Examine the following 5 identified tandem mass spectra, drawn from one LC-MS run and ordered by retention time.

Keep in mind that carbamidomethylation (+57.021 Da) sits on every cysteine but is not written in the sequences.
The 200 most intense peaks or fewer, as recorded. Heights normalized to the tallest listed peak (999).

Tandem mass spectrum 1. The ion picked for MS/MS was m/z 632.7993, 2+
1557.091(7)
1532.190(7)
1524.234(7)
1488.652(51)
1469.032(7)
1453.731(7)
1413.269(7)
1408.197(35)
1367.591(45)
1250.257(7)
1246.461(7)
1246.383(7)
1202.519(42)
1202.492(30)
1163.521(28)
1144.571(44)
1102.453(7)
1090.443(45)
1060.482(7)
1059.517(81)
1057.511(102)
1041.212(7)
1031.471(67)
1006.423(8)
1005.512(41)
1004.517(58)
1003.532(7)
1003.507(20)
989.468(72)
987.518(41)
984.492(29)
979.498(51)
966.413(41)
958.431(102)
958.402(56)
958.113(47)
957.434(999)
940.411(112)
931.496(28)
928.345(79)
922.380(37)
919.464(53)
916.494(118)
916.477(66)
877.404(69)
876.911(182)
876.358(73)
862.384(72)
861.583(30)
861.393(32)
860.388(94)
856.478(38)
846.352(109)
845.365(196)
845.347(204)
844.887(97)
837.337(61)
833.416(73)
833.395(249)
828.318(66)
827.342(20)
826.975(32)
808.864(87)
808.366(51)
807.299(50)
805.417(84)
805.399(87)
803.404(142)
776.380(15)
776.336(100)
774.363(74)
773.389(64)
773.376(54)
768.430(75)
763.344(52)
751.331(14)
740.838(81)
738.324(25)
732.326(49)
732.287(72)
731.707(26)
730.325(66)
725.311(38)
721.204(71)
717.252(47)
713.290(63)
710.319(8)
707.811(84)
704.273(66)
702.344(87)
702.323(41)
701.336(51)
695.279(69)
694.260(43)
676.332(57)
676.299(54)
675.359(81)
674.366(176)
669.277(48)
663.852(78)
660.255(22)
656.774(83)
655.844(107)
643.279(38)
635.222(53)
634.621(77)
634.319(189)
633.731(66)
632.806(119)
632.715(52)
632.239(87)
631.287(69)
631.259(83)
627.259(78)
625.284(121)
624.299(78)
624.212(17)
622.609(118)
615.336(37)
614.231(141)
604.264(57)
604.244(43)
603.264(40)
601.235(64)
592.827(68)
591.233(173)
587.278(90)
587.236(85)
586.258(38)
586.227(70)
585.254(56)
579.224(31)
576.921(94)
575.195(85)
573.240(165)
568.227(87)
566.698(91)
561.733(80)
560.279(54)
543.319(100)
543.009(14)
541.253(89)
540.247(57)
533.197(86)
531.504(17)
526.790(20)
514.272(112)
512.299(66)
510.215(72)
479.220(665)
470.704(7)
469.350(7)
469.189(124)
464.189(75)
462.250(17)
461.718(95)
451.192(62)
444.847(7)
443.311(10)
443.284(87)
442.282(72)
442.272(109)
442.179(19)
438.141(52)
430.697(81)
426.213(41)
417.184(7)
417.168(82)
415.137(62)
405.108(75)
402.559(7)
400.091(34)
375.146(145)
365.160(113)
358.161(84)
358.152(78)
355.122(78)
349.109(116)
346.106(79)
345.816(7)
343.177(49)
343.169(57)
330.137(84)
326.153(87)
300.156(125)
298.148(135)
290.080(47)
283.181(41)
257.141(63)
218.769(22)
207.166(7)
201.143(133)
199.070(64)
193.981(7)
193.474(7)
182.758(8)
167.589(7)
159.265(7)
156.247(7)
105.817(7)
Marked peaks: 442.282 (y4); 543.319 (y5 +T); 674.366 (y6 +M); 803.404 (y7 +E); 916.494 (y8 +L); 1003.532 (y9 +S); 591.233 (b5); 573.240 (b5-18); 704.273 (b6-18); 624.299 (p-17^2+); 632.806 (p^2+)
Proposed peptides:
- M(ox)NSLEMTPAVR: strong
Elemental formula: C51H89N15O18S2
Intensity explained: 9%
Organism: Homo sapiens

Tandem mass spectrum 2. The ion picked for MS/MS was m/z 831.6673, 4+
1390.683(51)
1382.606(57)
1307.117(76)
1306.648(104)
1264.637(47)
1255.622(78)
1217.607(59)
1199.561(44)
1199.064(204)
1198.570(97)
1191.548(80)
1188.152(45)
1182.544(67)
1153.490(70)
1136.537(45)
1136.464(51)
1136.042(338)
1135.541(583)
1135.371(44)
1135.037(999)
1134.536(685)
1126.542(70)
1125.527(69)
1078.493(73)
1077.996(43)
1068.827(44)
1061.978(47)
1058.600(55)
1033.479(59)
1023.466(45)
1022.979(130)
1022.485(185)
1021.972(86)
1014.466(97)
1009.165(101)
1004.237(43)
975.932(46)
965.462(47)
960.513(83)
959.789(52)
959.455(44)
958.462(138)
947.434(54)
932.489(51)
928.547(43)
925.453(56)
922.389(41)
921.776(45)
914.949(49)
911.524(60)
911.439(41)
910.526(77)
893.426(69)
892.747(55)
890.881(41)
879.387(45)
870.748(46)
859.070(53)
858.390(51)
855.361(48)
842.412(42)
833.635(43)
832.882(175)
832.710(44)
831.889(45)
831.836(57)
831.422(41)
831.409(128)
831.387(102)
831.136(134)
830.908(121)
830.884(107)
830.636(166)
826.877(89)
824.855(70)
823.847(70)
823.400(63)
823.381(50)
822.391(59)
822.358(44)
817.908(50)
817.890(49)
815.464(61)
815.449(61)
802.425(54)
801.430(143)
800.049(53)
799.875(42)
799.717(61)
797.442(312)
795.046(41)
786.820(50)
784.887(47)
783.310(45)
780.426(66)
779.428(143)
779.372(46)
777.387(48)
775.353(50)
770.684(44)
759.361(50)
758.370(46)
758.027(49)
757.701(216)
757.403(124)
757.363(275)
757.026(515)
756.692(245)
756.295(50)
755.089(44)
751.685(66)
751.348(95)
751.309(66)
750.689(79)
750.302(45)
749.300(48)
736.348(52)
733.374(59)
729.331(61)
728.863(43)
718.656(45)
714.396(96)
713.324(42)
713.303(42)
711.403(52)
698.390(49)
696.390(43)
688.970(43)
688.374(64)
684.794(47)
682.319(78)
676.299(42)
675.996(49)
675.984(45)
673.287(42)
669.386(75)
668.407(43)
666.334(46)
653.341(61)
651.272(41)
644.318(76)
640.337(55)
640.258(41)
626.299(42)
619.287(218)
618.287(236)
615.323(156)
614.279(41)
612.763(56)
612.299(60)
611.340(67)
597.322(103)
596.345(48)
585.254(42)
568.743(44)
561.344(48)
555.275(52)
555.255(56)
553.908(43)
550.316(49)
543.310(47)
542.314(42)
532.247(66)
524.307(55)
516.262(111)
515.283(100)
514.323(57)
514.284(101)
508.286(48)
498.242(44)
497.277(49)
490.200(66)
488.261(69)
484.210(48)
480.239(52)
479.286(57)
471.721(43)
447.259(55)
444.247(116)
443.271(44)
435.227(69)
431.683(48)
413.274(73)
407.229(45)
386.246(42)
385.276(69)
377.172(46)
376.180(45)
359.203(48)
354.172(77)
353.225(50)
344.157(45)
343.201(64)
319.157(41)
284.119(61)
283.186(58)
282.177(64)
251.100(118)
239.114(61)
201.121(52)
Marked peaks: 514.284 (y4); 615.323 (y5 +T); 801.430 (y7 +SV); 1021.972 (y18^2+); 1134.536 (y20^2+ +PQ); 756.692 (y20^3+); 1198.570 (y21^2+ +Q); 870.748 (y23^3+ +TL); 201.121 (b2 +VT); 413.274 (b4 +VL); 542.314 (b5 +E); 714.396 (b7 +AT); 815.449 (b8 +T); 928.547 (b9 +L); 597.322 (y5-18); 1125.527 (y20-18^2+); 282.177 (b3-18); 524.307 (b5-18); 696.390 (b7-18); 797.442 (b8-18); 910.526 (b9-18); 385.276 (a4); 514.323 (a5); 344.157 (internal QQS); 444.247 (internal TTLQ); 757.026 (y20^3+ 13C); 757.363 (y20^3+ 13C2); 757.701 (y20^3+ 13C3); 911.524 (b9-18 13C); 1135.037 (y20^2+ 13C); 1135.541 (y20^2+ 13C2); 1136.042 (y20^2+ 13C3); 1199.064 (y21^2+ 13C); 1199.561 (y21^2+ 13C2)
Proposed peptides:
- VTVLEATTLQPQQSFEAHQDEAVSVTHMVK: strong
Elemental formula: C144H231N39O49S
Intensity explained: 37%
Organism: Homo sapiens

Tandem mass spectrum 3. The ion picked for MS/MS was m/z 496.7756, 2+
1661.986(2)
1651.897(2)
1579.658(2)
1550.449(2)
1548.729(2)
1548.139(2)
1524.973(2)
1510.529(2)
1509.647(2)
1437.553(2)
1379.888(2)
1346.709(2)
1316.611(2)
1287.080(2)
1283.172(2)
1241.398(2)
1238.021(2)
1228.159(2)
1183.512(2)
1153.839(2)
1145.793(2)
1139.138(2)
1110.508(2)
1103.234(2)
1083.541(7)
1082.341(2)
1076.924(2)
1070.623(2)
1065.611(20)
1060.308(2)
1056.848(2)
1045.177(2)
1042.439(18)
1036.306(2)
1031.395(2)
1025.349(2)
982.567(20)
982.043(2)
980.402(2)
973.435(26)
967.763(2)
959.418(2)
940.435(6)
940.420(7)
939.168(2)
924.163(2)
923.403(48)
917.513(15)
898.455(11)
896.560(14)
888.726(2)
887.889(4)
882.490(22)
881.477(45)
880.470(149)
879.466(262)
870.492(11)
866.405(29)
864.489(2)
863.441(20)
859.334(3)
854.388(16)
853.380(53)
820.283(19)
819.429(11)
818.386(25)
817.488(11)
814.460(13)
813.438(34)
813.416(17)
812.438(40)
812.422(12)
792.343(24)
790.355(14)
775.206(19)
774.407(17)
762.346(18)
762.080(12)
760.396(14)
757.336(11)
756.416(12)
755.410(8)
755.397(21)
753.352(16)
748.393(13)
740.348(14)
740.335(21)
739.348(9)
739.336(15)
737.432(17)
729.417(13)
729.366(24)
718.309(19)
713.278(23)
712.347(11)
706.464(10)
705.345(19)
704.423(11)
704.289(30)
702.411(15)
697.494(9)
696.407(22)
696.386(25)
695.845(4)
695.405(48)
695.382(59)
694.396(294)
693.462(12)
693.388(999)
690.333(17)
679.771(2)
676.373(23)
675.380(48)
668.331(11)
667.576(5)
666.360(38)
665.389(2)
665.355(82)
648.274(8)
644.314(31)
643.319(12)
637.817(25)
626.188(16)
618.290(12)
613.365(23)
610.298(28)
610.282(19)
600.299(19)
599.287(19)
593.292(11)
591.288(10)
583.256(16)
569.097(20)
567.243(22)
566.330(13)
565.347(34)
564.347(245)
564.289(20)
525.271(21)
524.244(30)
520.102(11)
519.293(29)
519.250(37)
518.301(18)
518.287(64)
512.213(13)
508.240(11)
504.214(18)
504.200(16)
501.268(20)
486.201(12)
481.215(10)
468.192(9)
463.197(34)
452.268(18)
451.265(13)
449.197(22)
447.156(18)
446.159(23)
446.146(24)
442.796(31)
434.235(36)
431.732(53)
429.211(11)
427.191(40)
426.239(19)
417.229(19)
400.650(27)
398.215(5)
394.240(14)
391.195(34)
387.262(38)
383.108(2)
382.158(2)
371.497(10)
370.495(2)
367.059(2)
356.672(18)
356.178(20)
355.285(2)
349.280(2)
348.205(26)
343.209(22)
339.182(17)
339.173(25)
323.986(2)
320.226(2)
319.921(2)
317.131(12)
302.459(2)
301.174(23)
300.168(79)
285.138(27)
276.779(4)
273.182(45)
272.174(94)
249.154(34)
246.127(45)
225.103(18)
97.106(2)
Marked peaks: 451.265 (y3 +IYR); 564.347 (y4 +I); 693.388 (y5 +E); 879.466 (y6 +W); 300.168 (b2 +LW); 429.211 (b3 +E); 434.235 (y3-17); 675.380 (y5-18); 272.174 (a2); 301.174 (b2 13C); 565.347 (y4 13C); 694.396 (y5 13C); 695.405 (y5 13C2); 696.407 (y5 13C3); 880.470 (y6 13C); 881.477 (y6 13C2)
Proposed peptides:
- LWEIIYR: very strong
Elemental formula: C49H73N11O11
Intensity explained: 47%
Organism: Homo sapiens

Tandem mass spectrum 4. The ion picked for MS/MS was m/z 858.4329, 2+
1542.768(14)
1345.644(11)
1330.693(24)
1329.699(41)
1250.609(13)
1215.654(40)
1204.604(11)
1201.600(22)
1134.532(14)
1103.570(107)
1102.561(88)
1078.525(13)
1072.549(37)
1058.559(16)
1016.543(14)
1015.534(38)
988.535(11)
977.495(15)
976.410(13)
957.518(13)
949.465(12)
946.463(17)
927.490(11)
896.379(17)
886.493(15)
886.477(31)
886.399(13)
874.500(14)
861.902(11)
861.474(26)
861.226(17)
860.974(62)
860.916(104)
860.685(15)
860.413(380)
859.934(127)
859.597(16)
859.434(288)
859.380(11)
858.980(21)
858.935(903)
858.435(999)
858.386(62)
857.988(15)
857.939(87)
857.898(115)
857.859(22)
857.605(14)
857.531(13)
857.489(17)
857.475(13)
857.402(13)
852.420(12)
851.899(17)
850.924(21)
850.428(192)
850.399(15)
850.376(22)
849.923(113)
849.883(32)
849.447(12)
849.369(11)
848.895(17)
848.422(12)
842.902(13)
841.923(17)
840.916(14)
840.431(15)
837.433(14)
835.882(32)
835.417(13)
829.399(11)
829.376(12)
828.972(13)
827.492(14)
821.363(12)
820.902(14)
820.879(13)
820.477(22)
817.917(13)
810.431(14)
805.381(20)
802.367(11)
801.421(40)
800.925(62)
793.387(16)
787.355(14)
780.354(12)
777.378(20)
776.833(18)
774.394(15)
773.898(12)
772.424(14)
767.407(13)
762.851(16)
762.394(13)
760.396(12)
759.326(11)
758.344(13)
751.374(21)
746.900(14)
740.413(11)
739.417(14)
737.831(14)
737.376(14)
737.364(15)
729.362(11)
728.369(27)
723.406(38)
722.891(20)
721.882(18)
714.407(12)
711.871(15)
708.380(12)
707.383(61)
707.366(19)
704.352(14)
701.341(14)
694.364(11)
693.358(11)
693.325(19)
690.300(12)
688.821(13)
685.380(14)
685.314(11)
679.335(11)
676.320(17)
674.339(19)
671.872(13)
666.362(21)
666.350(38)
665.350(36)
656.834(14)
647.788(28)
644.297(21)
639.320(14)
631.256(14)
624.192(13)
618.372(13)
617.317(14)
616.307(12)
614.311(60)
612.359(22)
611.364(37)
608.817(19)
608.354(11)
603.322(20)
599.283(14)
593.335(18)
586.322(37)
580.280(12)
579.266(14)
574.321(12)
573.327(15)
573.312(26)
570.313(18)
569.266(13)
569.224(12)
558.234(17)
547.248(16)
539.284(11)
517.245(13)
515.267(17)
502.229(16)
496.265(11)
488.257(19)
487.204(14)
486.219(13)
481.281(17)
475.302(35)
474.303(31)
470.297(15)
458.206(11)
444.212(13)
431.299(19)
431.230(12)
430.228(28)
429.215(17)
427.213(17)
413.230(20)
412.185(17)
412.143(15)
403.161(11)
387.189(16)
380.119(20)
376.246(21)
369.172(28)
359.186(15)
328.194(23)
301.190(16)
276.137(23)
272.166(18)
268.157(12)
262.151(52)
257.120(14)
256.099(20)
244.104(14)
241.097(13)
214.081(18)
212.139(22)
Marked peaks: 262.151 (y2 +SR); 474.303 (y4 +VI); 611.364 (y5 +H); 739.417 (y6 +Q); 886.493 (y7 +F); 1015.534 (y8 +E); 1102.561 (y9 +S); 1215.654 (y10 +L); 1329.699 (y11 +N); 665.350 (y11^2+); 721.882 (y12^2+ +I); 772.424 (y13^2+ +T); 800.925 (y14^2+ +G); 387.189 (b4); 614.311 (b6 +NL); 701.341 (b7 +S); 656.834 (y11-17^2+); 369.172 (b4-18); 586.322 (a6); 849.447 (p-18^2+); 849.923 (p-17^2+); 858.435 (p^2+); 444.212 (internal NLSE); 801.421 (y14^2+ 13C); 850.428 (p-17^2+ 13C); 850.924 (p-17^2+ 13C2); 858.935 (p^2+ 13C); 859.434 (p^2+ 13C2); 859.934 (p^2+ 13C3); 1016.543 (y8 13C); 1103.570 (y9 13C); 1330.693 (y11 13C)
Proposed peptides:
- DGTINLSEFQHVISR: very strong
Elemental formula: C74H118N22O25
Intensity explained: 50%
Organism: Homo sapiens

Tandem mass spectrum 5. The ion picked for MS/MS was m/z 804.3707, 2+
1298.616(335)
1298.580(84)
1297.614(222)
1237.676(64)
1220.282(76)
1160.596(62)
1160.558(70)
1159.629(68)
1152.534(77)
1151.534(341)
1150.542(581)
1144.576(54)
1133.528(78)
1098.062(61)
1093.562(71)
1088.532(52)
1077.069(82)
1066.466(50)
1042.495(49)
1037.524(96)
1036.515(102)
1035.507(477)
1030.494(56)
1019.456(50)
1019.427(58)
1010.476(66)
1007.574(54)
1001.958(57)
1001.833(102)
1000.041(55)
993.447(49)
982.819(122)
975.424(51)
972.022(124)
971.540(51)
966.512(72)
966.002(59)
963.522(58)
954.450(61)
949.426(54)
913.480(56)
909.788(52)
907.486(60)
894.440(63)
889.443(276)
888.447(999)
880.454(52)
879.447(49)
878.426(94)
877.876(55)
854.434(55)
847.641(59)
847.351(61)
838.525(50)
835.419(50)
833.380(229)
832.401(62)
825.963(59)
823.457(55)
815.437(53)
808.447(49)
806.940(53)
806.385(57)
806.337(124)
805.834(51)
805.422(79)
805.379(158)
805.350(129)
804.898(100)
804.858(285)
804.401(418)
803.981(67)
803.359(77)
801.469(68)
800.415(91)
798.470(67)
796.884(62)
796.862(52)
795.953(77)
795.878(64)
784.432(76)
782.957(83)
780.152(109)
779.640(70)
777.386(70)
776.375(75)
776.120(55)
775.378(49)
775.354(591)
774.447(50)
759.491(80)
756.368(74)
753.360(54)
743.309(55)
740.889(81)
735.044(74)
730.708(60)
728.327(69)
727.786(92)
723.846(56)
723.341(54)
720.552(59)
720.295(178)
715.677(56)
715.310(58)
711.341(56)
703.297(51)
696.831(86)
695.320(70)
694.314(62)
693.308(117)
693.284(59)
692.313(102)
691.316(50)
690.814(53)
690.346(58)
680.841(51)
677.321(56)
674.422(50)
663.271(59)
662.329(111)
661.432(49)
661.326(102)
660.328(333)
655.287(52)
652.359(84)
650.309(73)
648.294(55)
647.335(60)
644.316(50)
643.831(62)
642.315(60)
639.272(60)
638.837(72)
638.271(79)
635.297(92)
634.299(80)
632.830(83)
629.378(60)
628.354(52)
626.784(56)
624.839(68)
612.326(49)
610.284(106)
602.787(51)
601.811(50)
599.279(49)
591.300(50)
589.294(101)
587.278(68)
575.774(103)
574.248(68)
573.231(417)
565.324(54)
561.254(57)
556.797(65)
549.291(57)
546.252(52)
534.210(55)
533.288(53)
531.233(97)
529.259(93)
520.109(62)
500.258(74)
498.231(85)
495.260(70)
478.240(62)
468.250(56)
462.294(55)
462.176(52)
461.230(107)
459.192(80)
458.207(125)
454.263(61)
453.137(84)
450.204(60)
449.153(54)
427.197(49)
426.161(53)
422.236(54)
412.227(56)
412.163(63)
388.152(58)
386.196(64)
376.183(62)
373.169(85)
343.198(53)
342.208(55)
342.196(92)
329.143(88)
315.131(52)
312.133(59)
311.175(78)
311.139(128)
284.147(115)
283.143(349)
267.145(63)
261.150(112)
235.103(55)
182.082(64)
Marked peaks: 261.150 (y2 +NK); 461.230 (y4 +AE); 589.294 (y5 +Q); 660.328 (y6 +A); 775.354 (y7 +D); 888.447 (y8 +L); 1035.507 (y9 +F); 1150.542 (y10 +D); 575.774 (y10^2+); 1297.614 (y11 +F); 311.139 (b2 +YF); 458.207 (b3 +F); 573.231 (b4 +D); 720.295 (b5 +F); 833.380 (b6 +L); 1019.456 (b8 +DA); 373.169 (y3-17); 642.315 (y6-18); 1133.528 (y10-17); 283.143 (a2); 315.131 (internal DAQ); 329.143 (internal QAE); 376.183 (internal DFL); 284.147 (a2 13C); 661.326 (y6 13C); 889.443 (y8 13C); 1036.515 (y9 13C); 1037.524 (y9 13C2); 1298.616 (y11 13C)
Proposed peptides:
- YFFDFLDAQAENK: very strong
Elemental formula: C76H102N16O23
Intensity explained: 35%
Organism: Homo sapiens

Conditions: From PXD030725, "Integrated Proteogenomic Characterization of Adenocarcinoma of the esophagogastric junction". Derived from Homo sapiens. Sample details: material: esophagogastric junction tissue. Cleavage enzyme: trypsin. Source instrument: autoflex.